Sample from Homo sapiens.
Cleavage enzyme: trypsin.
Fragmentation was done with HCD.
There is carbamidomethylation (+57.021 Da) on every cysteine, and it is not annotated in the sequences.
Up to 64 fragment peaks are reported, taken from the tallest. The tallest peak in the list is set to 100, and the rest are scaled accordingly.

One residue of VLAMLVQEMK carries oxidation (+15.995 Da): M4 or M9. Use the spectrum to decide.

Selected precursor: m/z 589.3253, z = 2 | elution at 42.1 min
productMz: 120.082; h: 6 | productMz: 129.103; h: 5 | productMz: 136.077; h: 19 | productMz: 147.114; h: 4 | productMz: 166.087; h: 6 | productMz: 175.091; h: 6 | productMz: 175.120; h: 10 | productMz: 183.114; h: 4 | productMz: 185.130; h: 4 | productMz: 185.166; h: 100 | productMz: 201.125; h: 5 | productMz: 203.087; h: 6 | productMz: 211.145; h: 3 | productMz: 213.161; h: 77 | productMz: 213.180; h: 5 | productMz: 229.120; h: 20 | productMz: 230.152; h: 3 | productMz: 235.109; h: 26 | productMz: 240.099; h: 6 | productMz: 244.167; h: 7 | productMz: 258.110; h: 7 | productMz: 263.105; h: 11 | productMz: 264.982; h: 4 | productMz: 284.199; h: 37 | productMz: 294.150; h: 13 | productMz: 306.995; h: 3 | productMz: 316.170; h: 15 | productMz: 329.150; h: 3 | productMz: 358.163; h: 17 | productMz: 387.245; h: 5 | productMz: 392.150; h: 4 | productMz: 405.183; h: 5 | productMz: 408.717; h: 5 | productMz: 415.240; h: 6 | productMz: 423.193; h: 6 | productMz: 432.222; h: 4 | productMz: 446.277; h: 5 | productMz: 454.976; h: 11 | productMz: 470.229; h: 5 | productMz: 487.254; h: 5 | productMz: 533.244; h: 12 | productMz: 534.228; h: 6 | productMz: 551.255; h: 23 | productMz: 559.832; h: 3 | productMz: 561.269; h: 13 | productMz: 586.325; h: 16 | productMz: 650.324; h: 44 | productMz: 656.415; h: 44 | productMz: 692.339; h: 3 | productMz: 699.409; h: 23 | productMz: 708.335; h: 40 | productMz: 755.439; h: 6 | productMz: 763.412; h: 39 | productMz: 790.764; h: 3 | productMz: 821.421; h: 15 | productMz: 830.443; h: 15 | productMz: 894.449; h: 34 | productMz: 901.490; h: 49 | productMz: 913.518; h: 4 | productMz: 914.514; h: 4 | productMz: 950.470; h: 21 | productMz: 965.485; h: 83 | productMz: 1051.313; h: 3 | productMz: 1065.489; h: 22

The observation of y4+ at 551.255, y5+ at 650.324 and y6+ at 763.412 is consistent with M9 and inconsistent with M4. M9 carries the modification: VLAMLVQEM(+15.99)K.

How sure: 99%
Labelled peaks:
ion	m/z
y1-H2O+	129.10
y1+	147.11
internal-AM-CO	175.09
internal-LA	185.13
a2+	185.17
internal-AM	203.09
b2+	213.16
y2-CH4SO+	230.15
internal-QE-H2O	240.10
internal-QE	258.11
b3+	284.20
y2+	294.15
internal-LAM	316.17
a4+	387.25
y3-H2O+	405.18
b4+	415.24
y3+	423.19
y4-CH4SO+	487.25
y4-H2O+	533.24
y4-NH3+	534.23
y4+	551.26
y5-CH4SO+	586.33
y5+	650.32
y6-CH4SO+	699.41
y6+	763.41
y7+	894.45
y8-CH4SO+	901.49
y8+	965.49